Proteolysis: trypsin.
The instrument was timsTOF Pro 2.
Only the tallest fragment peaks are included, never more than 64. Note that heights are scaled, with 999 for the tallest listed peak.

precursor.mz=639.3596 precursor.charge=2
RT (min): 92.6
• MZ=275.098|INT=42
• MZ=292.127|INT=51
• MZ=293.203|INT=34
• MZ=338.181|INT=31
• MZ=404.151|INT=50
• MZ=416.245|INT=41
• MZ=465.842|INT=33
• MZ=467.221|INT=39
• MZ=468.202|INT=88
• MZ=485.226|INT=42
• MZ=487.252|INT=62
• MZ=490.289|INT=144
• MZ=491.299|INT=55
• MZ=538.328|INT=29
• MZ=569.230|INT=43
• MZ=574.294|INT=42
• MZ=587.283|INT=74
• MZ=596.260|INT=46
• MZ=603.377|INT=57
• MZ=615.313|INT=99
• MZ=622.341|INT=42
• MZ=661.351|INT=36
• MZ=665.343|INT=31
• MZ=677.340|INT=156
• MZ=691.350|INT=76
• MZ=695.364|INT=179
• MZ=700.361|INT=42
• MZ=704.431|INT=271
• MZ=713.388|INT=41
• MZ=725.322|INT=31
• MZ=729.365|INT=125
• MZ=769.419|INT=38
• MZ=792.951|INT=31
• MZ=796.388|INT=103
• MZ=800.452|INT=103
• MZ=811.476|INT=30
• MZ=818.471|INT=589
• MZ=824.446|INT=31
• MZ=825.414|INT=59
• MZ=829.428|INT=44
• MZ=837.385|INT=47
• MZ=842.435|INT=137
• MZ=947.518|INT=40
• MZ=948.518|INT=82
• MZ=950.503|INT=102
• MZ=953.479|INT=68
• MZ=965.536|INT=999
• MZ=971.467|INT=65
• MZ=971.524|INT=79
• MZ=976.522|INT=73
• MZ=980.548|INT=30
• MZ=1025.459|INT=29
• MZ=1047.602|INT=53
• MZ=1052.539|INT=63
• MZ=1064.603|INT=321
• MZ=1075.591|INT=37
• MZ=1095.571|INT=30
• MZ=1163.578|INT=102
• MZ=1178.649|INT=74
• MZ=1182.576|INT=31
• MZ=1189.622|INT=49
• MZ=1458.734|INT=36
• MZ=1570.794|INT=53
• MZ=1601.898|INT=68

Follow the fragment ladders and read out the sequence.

The neutral mass calculated from the precursor m/z 639.3596 and charge 2+ is 1276.705 Da.

We read the y series from the C-terminus, starting from water plus a proton (19.018):
y ion 490.289: +471.271 = a stretch of undetermined residues
y ion 603.377: +113.088 = L/I
y ion 704.431: +101.054 = T
y ion 818.471: +114.040 = N
y ion 965.536: +147.065 = F
y ion 1064.603: +99.067 = V
y ion 1178.649: +114.046 = N
The gap from the last y ion to the whole peptide (MH+) is 99.06, which corresponds to V

So far the sequence reads VNVFNTL(471.271 Da), with masses in place of the unread parts. Any L could be I.

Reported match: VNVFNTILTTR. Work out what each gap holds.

471.271: LTTR, 471.281 by calculation
The whole peptide comes to 1276.714 Da, against 1276.705 measured.

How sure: confident
Marked peaks:
| m/z | ion |
|---|---|
| 490.29 | y4 |
| 574.29 | b5 |
| 603.38 | y5 |
| 704.43 | y6 |
| 800.45 | y7-H2O |
| 818.47 | y7 |
| 947.52 | y8-H2O |
| 948.52 | y8-NH3 |
| 965.54 | y8 |
| 1064.60 | y9 |
| 1178.65 | y10 |